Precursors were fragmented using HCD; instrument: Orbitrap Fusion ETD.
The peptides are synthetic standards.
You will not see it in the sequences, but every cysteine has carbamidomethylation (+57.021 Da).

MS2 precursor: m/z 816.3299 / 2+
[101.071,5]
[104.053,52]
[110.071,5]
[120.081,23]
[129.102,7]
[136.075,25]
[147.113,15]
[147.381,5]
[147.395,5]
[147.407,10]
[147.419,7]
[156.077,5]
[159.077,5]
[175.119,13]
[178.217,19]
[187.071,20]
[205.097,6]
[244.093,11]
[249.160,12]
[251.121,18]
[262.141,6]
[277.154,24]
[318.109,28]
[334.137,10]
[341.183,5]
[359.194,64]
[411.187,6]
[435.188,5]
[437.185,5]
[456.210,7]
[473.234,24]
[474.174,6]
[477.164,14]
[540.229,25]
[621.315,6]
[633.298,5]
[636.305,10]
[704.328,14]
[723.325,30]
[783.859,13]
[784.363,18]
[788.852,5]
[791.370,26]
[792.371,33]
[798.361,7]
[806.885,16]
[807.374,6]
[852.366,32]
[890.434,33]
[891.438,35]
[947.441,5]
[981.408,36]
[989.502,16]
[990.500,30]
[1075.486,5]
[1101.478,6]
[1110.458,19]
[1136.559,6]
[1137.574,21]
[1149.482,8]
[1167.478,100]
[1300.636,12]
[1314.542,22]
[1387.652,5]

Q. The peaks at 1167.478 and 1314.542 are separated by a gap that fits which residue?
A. Spacing 147.064 -> phenylalanine (F), residue mass 147.068.

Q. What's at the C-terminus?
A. K, lysine.

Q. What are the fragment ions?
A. y1 at 147.113; y2 at 262.141; y3 at 359.194; y4 at 473.234; y5 at 636.305; y6 at 723.325; y7 at 852.366; y8 at 981.408; y9 at 1110.458; y10 at 1167.478; y11 at 1314.542; b2 at 187.071; b3 at 318.109; y1-H2O at 129.102; y3-H2O at 341.183; y4-NH3 at 456.210; y10-H2O at 1149.482; a2 at 159.077; int. FG at 205.097; int. FGE at 334.137; M immonium at 104.053; F immonium at 120.081; Y immonium at 136.075

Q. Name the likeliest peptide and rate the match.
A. ADMFGEEESYNPDK (prob. 99%)